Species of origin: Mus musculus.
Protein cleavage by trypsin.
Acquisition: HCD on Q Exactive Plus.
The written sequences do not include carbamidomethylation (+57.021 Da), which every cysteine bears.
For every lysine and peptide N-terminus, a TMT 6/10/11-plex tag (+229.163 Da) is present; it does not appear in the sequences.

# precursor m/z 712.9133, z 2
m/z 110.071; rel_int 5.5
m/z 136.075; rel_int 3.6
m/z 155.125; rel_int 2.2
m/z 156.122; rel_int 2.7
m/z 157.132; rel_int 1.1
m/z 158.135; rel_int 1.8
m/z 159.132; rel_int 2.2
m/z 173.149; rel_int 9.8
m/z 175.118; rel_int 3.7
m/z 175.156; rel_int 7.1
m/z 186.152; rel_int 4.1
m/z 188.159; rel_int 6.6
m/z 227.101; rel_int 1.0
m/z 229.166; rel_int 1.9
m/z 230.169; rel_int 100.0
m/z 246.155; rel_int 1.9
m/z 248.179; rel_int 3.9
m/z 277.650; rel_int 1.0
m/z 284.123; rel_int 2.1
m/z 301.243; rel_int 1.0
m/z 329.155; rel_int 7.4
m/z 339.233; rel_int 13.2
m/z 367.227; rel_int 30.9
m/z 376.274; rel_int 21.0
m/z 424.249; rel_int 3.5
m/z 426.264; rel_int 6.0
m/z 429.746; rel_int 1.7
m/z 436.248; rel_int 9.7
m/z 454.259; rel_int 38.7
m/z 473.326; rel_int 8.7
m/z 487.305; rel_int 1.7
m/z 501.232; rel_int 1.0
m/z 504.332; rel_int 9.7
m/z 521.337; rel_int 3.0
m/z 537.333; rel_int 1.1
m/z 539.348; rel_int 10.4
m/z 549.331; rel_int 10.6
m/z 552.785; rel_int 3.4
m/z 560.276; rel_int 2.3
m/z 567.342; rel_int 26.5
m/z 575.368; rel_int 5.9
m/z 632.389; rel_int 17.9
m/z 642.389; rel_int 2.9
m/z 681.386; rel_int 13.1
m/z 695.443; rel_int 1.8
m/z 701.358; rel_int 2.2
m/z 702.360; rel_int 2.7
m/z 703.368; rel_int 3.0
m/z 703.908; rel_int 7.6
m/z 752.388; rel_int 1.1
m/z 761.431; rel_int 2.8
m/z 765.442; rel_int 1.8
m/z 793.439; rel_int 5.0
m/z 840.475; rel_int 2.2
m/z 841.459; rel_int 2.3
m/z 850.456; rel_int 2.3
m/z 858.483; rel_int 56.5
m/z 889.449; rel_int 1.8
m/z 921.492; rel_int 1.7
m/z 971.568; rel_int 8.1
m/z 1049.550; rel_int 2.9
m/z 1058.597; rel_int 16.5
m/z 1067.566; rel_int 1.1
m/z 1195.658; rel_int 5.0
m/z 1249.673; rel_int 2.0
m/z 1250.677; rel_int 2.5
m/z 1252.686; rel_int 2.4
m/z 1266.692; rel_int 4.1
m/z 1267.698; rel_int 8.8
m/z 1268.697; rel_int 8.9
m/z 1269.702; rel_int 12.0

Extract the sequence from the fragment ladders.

The 2+ precursor at m/z 712.9133 corresponds to a neutral mass of 1423.812 Da.

In the y series, reading runs from the C-terminus and begins at water plus a proton (19.018):
y1 376.274: +357.256 = K(+229.16)
y2 504.332: +128.058 = Q
y3 575.368: +71.036 = A
y4 632.389: +57.021 = G
y5 761.431: +129.042 = E
y6 858.483: +97.052 = P
y7 971.568: +113.085 = L/I
y8 1058.597: +87.029 = S
Subtracting the last y ion from MH+: 366.22 = H with the terminal +229.16

b series, N-terminal residue first, counted from a proton (1.007):
b1 367.227: +366.220 = H with the terminal +229.16
b2 454.259: +87.032 = S
b3 567.342: +113.083 = L/I
b5 793.439: +226.097 = a mass that would fit E + P
b6 850.456: +57.017 = G
b7 921.492: +71.036 = A
b8 1049.550: +128.058 = Q
MH+ - H2O - last b ion: 357.26 = K(+229.16)

The peptide matched here is HSLPEGAQK; its mass is calculated as 1423.819 Da. The ladders do not distinguish L from I.

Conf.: 99%
Peak assignments:
- 110.071: imm(H)
- 227.101: internal-PE
- 230.169: tag ion
- 284.123: internal-PEG
- 339.233: a1
- 367.227: b1
- 376.274: y1
- 426.264: a2
- 429.746: y6++
- 436.248: b2-H2O
- 454.259: b2
- 487.305: y2-NH3
- 504.332: y2
- 539.348: a3
- 549.331: b3-H2O
- 567.342: b3
- 575.368: y3
- 632.389: y4
- 703.908: prec-H2O++
- 761.431: y5
- 765.442: a5
- 793.439: b5
- 840.475: y6-H2O
- 841.459: y6-NH3
- 850.456: b6
- 858.483: y6
- 921.492: b7
- 971.568: y7
- 1049.550: b8
- 1058.597: y8